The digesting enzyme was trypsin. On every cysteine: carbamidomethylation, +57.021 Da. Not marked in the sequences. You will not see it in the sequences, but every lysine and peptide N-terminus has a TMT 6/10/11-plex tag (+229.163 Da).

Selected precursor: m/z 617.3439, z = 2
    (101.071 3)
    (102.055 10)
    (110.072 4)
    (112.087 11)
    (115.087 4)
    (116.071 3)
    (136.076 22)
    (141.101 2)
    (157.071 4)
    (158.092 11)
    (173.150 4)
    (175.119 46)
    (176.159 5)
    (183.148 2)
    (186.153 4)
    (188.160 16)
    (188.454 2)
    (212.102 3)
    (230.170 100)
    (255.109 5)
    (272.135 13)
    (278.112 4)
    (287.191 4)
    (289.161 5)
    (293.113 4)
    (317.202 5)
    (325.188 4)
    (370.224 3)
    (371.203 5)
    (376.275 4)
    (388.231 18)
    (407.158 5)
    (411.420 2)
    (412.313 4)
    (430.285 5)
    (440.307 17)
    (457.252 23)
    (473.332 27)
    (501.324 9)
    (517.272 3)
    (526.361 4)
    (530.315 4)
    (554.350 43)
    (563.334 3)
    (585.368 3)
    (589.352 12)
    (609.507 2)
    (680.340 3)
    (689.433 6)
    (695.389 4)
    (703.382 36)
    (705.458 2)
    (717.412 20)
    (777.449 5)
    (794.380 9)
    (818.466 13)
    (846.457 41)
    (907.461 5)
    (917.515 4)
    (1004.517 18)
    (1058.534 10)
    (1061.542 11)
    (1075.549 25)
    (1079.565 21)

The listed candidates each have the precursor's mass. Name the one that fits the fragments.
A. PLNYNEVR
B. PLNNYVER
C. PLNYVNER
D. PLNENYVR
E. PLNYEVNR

Choice E (PLNYEVNR). Matched b and y ions per candidate: 8 for A, 6 for B, 8 for C, 6 for D and 11 for E.

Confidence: confident
Annotated peaks: cleaved tag 230.17 | y1 175.12 | b3 554.35 | b5 846.46 | Imm-Y 136.08 | b4 717.41 | y3 388.23 | b2 440.31 | a5 818.47 | y2-NH3 272.14 | y1-NH3 158.09 | Imm-R-NH3 112.09 | Imm-E 102.06 | y6 794.38 | y3-NH3 371.20 | y2 289.16 | int(NYE) 407.16 | y7 907.46 | a3 526.36 | a2 412.31 | y5 680.34 | y4 517.27